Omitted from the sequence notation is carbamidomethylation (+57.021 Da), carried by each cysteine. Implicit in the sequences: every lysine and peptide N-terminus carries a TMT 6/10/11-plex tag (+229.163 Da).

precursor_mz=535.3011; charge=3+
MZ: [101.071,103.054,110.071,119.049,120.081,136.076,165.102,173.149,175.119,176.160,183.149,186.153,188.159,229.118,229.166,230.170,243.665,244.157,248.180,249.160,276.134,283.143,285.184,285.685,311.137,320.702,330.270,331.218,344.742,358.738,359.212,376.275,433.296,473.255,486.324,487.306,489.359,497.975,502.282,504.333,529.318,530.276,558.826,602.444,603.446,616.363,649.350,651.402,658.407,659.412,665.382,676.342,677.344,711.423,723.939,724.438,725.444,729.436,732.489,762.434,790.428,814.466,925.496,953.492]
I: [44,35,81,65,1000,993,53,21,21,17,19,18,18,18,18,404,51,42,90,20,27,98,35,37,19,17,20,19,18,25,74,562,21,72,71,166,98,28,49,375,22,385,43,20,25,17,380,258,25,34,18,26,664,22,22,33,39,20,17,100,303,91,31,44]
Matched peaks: 376.275 [y1 +K] | 504.333 [y2 +Q] | 651.402 [y3 +F] | 814.466 [y4 +Y] | 359.212 [b1 +E] | 473.255 [b2 +N] | 530.276 [b3 +G] | 677.344 [b4 +F] | 790.428 [b5 +I] | 953.492 [b6 +Y] | 486.324 [y2-H2O] | 487.306 [y2-NH3] | 244.157 [y2-NH3++] | 331.218 [a1] | 502.282 [a3] | 649.350 [a4] | 762.434 [a5] | 925.496 [a6] | 276.134 [int. FQ] | 283.143 [int. YF-CO] | 311.137 [int. YF] | 101.071 [imm(Q)] | 120.081 [imm(F)] | 136.076 [imm(Y)] | 230.170 [cleaved tag]
Peptide: ENGFIYFQK
Confidence in the match: very high
Also possible: none found
Modifications: only the fixed ones | Molecular formula: C71[13C]8H116N14[15N]2O19 | Monoisotopic mass: 1602.8812 Da | Share of listed intensity explained: 84% | Species: Mus musculus

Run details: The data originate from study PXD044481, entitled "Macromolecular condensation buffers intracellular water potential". Sample species: Mus musculus. Sample details: material: primary lung fibroblasts; tmt channels: control, hypoosmotic, hyperosmotic, low temperature, high temperature (duplicates) mixed in one run. For digestion, trypsin was used. Spectra from Q Exactive, fragmentation method HCD.